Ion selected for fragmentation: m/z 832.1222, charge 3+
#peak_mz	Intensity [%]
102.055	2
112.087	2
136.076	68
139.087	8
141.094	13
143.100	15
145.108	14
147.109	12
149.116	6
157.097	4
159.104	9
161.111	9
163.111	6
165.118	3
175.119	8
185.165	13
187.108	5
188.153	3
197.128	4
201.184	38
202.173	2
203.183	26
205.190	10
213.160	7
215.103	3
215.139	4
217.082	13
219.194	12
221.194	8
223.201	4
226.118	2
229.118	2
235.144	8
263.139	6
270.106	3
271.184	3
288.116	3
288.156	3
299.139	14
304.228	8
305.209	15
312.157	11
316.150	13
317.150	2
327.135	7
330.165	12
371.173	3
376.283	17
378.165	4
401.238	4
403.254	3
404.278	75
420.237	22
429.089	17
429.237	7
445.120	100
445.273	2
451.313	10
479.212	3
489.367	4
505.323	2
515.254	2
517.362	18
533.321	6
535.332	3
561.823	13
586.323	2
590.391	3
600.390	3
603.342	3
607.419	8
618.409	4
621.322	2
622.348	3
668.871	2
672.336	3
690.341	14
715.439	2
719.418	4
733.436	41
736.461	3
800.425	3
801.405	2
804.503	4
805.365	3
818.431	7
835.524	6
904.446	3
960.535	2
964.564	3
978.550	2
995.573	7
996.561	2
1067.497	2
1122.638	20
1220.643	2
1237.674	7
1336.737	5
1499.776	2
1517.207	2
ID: (+304.21)-VITDVYYVDGTEVERK(+304.21) - 0.99
Mods: an iTRAQ 8-plex tag on the N-terminus and an iTRAQ 8-plex tag on K16; Formula: C98[13C]14H180N26[15N]2O35; Calculated monoisotopic mass: 2493.3576 Da; Intensity explained: 44%; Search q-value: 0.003; Neutral mass: 2493.345 Da; Residues whose order the peaks leave open: V5-Y6
What each peak is: 102.055 Imm-E | 112.087 Imm-R-NH3 | 136.076 Imm-Y | 270.106 int(GTE-H2O) | 288.116 int(GTE) | 305.209 whole tag | 312.157 int(ITD-H2O) | 316.150 int(TDV) | 317.150 int(TDV) isotope | 330.165 int(ITD) | 376.283 a1 | 378.165 int(DVY) | 404.278 b1 | 429.237 int(ITDV) | 451.313 y1 | 479.212 int(TDVY) | 489.367 a2 | 517.362 b2 | 533.321 y6²⁺ | 561.823 y7²⁺ | 590.391 y2-NH3 | 600.390 b3-H2O | 607.419 y2 | 618.409 b3 | 668.871 y9²⁺ | 715.439 b4-H2O | 719.418 y3-NH3 | 733.436 b4 | 736.461 y3 | 835.524 y4 | 964.564 y5 | 995.573 b6 | 996.561 b6 isotope | 1122.638 y7 | 1220.643 y8-NH3 | 1237.674 y8 | 1336.737 y9 | 1499.776 y10

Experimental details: Source species: Rattus rattus. Sample details: material: INS-1E insulinoma cells; strain: INS-1E. Proteins were cut into peptides with trypsin. Measured on LTQ Orbitrap Velos (HCD).